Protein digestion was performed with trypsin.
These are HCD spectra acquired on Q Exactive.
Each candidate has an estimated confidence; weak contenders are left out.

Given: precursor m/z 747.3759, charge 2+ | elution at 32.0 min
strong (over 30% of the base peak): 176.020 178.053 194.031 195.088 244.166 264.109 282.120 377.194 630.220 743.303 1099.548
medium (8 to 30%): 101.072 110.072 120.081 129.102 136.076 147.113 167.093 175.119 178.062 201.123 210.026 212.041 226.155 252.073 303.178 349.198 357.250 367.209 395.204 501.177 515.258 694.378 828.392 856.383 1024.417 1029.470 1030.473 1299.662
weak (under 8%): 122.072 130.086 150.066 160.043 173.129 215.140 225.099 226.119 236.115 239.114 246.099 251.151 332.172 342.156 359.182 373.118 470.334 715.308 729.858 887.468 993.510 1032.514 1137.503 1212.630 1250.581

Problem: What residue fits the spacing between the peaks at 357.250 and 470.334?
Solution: The gap amounts to 113.084; the matching residue is leucine or isoleucine (L/I) at residue mass 113.084.

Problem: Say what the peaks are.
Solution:
147.113,y1
244.166,y2
357.250,y3
470.334,y4
887.468,y7
1099.548,y9
1212.630,y10
1299.662,y11
195.088,b2
282.120,b3
395.204,b4
1024.417,b9
1137.503,b10
1250.581,b11
129.102,y1-H2O
130.086,y1-NH3
226.155,y2-H2O
264.109,b3-H2O
377.194,b4-H2O
167.093,a2
367.209,a4
173.129,int SI-CO
201.123,int SI
225.099,int HS
373.118,int PDC[+57.0215]
501.177,int PDC[+57.0215]Q
630.220,int PDC[+57.0215]QE
743.303,int PDC[+57.0215]QEI
101.072,immonium Q
110.072,immonium H

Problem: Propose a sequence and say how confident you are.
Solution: GHSIPDC[+57.0215]QEILPK
Est. probability: 99%

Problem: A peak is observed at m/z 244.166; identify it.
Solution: The ion at m/z 244.166 is y2, corresponding to the last 2 residues (PK), charge 1+.

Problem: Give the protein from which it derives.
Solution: Citrate synthase (BOX15_Mlig020621g3, A0A267GLV3), residues 99 to 111; it is shared, with other genes numbering 5.

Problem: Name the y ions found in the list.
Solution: y1, y2, y3, y4, y7, y9, y10 and y11.